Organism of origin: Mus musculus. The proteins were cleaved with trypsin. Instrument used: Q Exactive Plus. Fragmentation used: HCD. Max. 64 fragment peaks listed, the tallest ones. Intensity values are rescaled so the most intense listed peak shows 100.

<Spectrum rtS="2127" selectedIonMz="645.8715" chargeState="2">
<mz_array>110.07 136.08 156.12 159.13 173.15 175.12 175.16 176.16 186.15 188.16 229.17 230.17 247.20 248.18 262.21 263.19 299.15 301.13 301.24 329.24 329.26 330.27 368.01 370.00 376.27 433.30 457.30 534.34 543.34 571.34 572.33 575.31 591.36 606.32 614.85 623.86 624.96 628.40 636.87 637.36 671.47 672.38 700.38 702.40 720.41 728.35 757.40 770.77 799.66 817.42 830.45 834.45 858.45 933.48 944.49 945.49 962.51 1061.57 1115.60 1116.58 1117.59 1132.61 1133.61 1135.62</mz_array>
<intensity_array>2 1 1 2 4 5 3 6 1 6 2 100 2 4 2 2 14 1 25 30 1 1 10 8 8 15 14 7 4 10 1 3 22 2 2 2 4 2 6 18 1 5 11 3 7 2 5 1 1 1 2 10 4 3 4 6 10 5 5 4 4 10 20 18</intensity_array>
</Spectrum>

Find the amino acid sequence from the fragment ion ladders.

The uncharged mass of the precursor at m/z 645.8715 (2+) is 1289.728 Da.

Reading from the C-terminal end, the y series starts at water plus a proton (19.018):
y1 376.27: +357.25 = K(+229.16)
y2 433.30: +57.03 = G
y3 534.34: +101.04 = T
y4 591.36: +57.02 = G
y5 720.41: +129.05 = E
y6 834.45: +114.04 = N
y7 962.51: +128.06 = Q
Taking the last y ion from MH+ leaves 328.23 = V with the terminal +229.16

The b ladder begins at 1.007 (a proton) and is read from the N-terminus:
b1 329.24: +328.23 = V with the terminal +229.16
b2 457.30: +128.06 = Q
b3 571.34: +114.04 = N
b4 700.38: +129.04 = E
b5 757.40: +57.02 = G
b6 858.45: +101.05 = T
From the end of the b ladder to the whole peptide (MH+, less water): 414.28 = a gap (could be G + K(+229.16), in either order)

The assignment is [+229.1629]-VQNEGTGK[+229.1629], and calculation gives its mass as 1289.735 Da.

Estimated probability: 99%
Assigned peaks: 230.17: tag ion, 301.24: a1, 329.24: b1, 376.27: y1, 433.30: y2, 457.30: b2, 534.34: y3, 543.34: a3, 571.34: b3, 591.36: y4, 636.87: precursor-H2O²⁺, 637.36: precursor-NH3²⁺, 672.38: a4, 700.38: b4, 702.40: y5-H2O, 720.41: y5, 757.40: b5, 817.42: y6-NH3, 830.45: a6, 834.45: y6, 858.45: b6, 944.49: y7-H2O, 945.49: y7-NH3, 962.51: y7